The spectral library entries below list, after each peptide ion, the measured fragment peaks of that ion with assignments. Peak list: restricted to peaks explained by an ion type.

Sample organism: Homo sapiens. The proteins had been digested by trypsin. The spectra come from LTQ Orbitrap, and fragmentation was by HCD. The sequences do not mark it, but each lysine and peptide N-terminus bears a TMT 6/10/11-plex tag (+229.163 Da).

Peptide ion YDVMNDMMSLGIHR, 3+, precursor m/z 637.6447
(110.07 877)(imm(H))  (112.09 36)(imm(R-NH3))  (136.08 97)(imm(Y))  (158.09 73)(y1-NH3)
(173.13 89)(int. SL-CO)  (175.12 533)(y1)  (201.12 49)(int. SL)  (202.08 44)(int. ND-CO)
(219.08 72)(int. MS)  (230.08 115)(int. ND)  (230.17 516)(cleaved tag)  (246.09 47)(int. MN)
(258.14 52)(int. SLG)  (295.15 232)(y2-NH3)  (308.17 51)(int. GIH)  (312.18 137)(y2)
(361.12 68)(int. MND)  (365.24 48)(a1)  (393.23 108)(b1)  (425.26 52)(y3)
(465.26 67)(y4-NH3)  (482.28 431)(y4)  (508.26 1000)(b2)  (579.34 135)(a3)
(595.37 207)(y5)  (607.33 895)(b3)  (664.39 86)(y6-H2O)  (682.40 572)(y6)
(710.37 49)(a4)  (738.37 398)(b4)  (796.42 44)(y7-NH3)  (813.44 346)(y7)
(852.41 79)(b5)  (944.48 78)(y8)  (950.41 106)(b6-NH3)  (967.44 733)(b6)
(1098.48 66)(b7)
Estimated probability: 99%

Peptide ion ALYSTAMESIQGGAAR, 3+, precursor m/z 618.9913
(112.09 87)(imm(R-NH3))  (136.08 461)(imm(Y))  (158.09 170)(y1-NH3)  (175.12 615)(y1)
(186.09 103)(int. QG)  (229.13 162)(y2-NH3)  (230.17 1000)(cleaved tag)  (246.16 66)(y2)
(261.09 114)(int. ME)  (273.21 79)(a1)  (301.21 216)(b1)  (374.22 147)(y4)
(386.30 67)(a2)  (414.29 562)(b2)  (431.24 549)(y5)  (542.27 160)(y6-NH3)
(549.36 62)(a3)  (559.30 536)(y6)  (577.36 324)(b3)  (646.38 203)(b4-H2O)
(664.39 257)(b4)  (672.38 142)(y7)  (737.44 98)(a5)  (747.42 553)(b5-H2O)
(759.41 352)(y8)  (765.43 427)(b5)  (808.48 98)(a6)  (818.46 192)(b6-H2O)
(836.47 452)(b6)  (870.44 76)(y9-H2O)  (888.45 198)(y9)  (967.51 121)(b7)
(1019.49 94)(y10)  (1165.58 86)(b9-H2O)
Estimated probability: 99%

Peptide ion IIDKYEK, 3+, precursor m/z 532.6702
(230.17 1000)(cleaved tag)  (315.26 128)(a1)  (343.25 190)(b1)  (376.28 270)(y1)
(456.34 58)(b2)  (464.82 27)(b4^2)  (505.32 92)(y2)  (513.32 213)(y4^2)
(570.84 63)(y5^2)  (571.37 208)(b3)  (627.38 119)(y6^2)  (668.38 104)(y3)
Estimated probability: 99%

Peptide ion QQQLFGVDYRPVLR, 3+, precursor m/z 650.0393
(112.09 107)(imm(R-NH3))  (120.08 412)(imm(F))  (136.08 271)(imm(Y))  (158.09 111)(y1-NH3)
(169.13 67)(int. PV-CO)  (175.12 692)(y1)  (197.13 102)(int. PV)  (230.17 532)(cleaved tag)
(242.67 45)(y4^2)  (257.12 88)(int. QQ)  (271.18 88)(y2-NH3)  (288.20 44)(y2)
(320.17 89)(int. YR)  (330.23 110)(a1)  (358.23 257)(b1)  (402.25 1000)(y6^2)
(458.29 56)(a2)  (467.30 90)(y4-NH3)  (484.32 530)(y4)  (486.29 300)(b2)
(516.29 73)(int. YRPV)  (586.35 101)(a3)  (614.35 489)(b3)  (623.40 75)(y5-NH3)
(699.44 64)(a4)  (727.43 245)(b4)  (786.46 192)(y6-NH3)  (803.49 119)(y6)
(874.50 99)(b5)  (901.49 120)(y7-NH3)  (931.52 117)(b6)  (1057.58 140)(y9-NH3)
(1145.62 156)(b8)  (1204.65 97)(y10-NH3)
Estimated probability: 99%

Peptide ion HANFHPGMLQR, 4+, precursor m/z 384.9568
(110.07 1000)(imm(H))  (112.09 30)(imm(R-NH3))  (120.08 244)(imm(F))  (155.08 97)(int. PG)
(158.09 30)(y1-NH3)  (175.12 161)(y1)  (184.12 64)(b1^2)  (186.09 17)(int. AN)
(189.07 14)(int. GM)  (219.64 19)(b2^2)  (230.17 249)(cleaved tag)  (242.15 37)(int. LQ)
(257.14 31)(int. FH-CO)  (276.66 95)(b3^2)  (285.13 15)(int. FH)  (286.12 33)(int. PGM)
(286.15 64)(y2-NH3)  (303.18 62)(y2)  (339.23 44)(a1)  (351.19 23)(y6^2)
(367.23 148)(b1)  (399.23 20)(y3-NH3)  (416.26 74)(y3)  (418.72 32)(b5^2)
(438.27 66)(b2)  (495.76 14)(b7^2)  (524.31 28)(a3)  (547.30 68)(y4)
(552.31 210)(b3)  (604.32 249)(y5)  (671.38 114)(a4)  (699.38 116)(b4)
(701.38 123)(y6)
Estimated probability: 99%

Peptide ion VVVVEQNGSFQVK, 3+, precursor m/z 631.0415
(120.08 449)(imm(F))  (230.17 1000)(cleaved tag)  (301.24 70)(a1)  (329.24 174)(b1)
(359.25 34)(y1-NH3)  (376.28 678)(y1)  (428.31 293)(b2)  (475.34 289)(y2)
(499.38 44)(a3)  (527.38 493)(b3)  (586.38 109)(y3-NH3)  (603.40 134)(y3)
(626.44 300)(b4)  (750.47 58)(y4)  (755.49 148)(b5)  (865.54 35)(b6-H2O)
Estimated probability: 99%